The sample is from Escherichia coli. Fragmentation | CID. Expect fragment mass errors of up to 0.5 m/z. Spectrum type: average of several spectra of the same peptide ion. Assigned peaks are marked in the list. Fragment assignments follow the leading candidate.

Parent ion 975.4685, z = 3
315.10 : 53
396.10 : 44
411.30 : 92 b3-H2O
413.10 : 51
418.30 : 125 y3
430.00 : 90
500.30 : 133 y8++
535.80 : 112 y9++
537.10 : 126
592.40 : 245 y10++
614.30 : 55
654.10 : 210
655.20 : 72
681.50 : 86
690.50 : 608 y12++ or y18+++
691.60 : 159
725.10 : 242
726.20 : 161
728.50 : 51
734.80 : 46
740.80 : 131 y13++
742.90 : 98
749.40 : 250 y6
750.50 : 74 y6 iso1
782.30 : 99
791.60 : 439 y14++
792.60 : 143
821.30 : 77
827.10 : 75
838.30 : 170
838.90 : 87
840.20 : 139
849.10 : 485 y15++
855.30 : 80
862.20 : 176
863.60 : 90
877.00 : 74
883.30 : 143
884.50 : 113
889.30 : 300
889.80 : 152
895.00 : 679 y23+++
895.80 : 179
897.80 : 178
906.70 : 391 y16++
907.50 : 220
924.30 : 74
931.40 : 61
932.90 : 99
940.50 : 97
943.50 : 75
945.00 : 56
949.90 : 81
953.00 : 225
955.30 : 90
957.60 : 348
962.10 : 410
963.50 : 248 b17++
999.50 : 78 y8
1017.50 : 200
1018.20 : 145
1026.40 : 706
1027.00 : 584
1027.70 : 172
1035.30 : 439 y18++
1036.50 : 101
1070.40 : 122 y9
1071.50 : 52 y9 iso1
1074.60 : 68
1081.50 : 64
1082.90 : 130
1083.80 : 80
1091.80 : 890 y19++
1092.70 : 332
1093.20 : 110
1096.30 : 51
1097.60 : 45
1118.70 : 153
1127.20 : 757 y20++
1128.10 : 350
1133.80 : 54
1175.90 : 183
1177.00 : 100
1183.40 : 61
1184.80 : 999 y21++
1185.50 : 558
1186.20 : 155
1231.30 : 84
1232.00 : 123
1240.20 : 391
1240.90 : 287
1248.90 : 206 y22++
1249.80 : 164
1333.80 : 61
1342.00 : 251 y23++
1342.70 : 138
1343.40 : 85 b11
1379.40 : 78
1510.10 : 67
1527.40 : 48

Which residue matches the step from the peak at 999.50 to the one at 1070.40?
Between the peaks lies a gap of 70.90, matching alanine (A), for which the residue mass is 71.04.

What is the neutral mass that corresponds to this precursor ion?
In daltons, 2923.384, from (m/z − 1.00728) × 3.

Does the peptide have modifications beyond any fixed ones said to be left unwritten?
Modifications to report: none.

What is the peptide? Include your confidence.
ELWQDALQEDDTTPVLAHLSEDDRK
How sure: 99%

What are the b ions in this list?
b11 and b17.

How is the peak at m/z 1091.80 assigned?
The annotation at m/z 1091.80 is y19++, which stands for the last 19 residues (LQEDDTTPVLAHLSEDDRK), charge 2+.

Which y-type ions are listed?
y3, y6, y8, y9, y10, y13, y14, y15, y16, y18, y19, y20, y21, y22 and y23.